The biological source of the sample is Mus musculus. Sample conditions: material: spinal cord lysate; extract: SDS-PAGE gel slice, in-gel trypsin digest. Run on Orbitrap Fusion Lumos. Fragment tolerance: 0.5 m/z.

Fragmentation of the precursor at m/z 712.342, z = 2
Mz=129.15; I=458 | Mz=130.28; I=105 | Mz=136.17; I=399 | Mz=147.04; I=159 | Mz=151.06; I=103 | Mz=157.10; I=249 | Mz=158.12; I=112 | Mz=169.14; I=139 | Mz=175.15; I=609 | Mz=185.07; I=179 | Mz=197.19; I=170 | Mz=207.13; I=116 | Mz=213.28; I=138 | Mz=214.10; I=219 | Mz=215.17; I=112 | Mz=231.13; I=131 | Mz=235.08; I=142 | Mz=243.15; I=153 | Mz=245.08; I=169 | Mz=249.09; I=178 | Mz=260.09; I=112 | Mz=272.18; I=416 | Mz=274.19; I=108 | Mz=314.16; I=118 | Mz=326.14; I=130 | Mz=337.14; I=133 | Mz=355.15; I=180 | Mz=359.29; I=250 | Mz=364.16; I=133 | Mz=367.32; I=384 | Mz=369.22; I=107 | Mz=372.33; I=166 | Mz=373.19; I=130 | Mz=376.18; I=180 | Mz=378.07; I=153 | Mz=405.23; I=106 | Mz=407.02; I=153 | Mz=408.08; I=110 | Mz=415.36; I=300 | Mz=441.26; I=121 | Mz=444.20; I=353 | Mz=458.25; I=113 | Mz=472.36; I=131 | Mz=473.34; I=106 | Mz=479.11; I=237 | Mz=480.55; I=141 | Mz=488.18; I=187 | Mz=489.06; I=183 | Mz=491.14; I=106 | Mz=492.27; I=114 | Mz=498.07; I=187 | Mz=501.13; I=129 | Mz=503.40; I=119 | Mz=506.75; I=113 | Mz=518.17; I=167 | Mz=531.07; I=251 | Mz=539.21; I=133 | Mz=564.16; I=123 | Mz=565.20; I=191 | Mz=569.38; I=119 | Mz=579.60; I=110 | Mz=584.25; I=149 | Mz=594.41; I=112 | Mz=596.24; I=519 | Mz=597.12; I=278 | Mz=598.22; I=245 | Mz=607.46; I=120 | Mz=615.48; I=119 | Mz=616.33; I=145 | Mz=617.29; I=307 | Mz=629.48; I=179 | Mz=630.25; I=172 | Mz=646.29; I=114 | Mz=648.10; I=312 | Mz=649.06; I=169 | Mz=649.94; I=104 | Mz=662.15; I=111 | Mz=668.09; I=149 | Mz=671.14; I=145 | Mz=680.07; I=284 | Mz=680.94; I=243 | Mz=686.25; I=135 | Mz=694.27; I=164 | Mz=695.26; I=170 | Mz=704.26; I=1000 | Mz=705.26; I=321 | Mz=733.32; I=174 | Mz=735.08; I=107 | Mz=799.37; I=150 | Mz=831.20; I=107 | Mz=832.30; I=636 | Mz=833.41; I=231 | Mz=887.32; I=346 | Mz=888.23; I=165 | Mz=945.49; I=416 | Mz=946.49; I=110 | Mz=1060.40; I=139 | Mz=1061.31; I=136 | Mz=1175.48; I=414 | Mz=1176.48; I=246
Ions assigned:
y1-H2O	157.10
y1	175.15
b2-H2O	231.13
b2	249.09
y3	359.29
b3	364.16
b4	479.11
y4	488.18
a5	564.16
y5	617.29
y6	704.26
y6 13C	705.26
y7	832.30
y7 13C	833.41
y8	945.49
y8 13C	946.49
y9	1060.40
y10	1175.48
y10 13C	1176.48
Proposed peptides:
  TM[Oxidation]DDLKSEELAR, probability 0.99
Modified residues: oxidation on M2
Calculated mass: 1422.6661 Da
Explained intensity: 30%
Protein match: Protein Shroom2 (Shroom2, A2ALU4)
Residues: 1178-1189
Taxon: Mus musculus